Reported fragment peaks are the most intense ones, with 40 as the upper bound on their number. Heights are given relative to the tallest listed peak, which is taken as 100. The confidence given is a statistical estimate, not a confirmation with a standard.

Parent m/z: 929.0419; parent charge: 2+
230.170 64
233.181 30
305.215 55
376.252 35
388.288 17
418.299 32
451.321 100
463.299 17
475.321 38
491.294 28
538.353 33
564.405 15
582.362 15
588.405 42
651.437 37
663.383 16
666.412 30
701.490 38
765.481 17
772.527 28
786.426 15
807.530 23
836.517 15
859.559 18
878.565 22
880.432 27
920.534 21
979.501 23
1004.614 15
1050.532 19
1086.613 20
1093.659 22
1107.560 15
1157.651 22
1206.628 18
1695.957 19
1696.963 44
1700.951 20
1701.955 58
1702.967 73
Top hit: [TMTpro]-WSGMNVAGVSLK[TMTpro]
Confidence in the match: probable
Molecular formula: C71[13C]14H139N17[15N]4O22S | Theoretical neutral mass: 1856.0475 Da | Precursor error: +11.7 ppm | Intensity explained: 33% | Bond coverage: 8 of 11 | Protein: L-lactate dehydrogenase A chain (LDHA, P00338) | Protein's organism: Homo sapiens | Observed mass: 1856.069 Da | Specificity: one end was not made by the enzyme
Explained peaks:
230.170 64 unassigned
233.181 30 unassigned
305.215 55 cleaved tag
376.252 35 unassigned
388.288 17 unassigned
418.299 32 unassigned
451.321 100 y1
463.299 17 a1
475.321 38 unassigned
491.294 28 b1
538.353 33 unassigned
564.405 15 y2
582.362 15 unassigned
588.405 42 unassigned
651.437 37 y3
663.383 16 unassigned
666.412 30 unassigned
701.490 38 unassigned
765.481 17 unassigned
772.527 28 unassigned
786.426 15 unassigned
807.530 23 y5
836.517 15 unassigned
859.559 18 unassigned
878.565 22 y6
880.432 27 b5
920.534 21 unassigned
979.501 23 b6
1004.614 15 unassigned
1050.532 19 b7
1086.613 20 unassigned
1093.659 22 unassigned
1107.560 15 b8
1157.651 22 unassigned
1206.628 18 b9
1695.957 19 unassigned
1696.963 44 unassigned
1700.951 20 unassigned
1701.955 58 unassigned
1702.967 73 unassigned

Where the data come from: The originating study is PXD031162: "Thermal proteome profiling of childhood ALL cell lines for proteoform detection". Organism: Homo sapiens. Experimental condition: material: cells; health: childhood B cell precursor acute lymphoblastic leukemia; extract: soluble protein after heat treatment; fraction: 56. The digest was prepared with trypsin. Mass spectrometer: Q Exactive HF. Fragmentation method: HCD.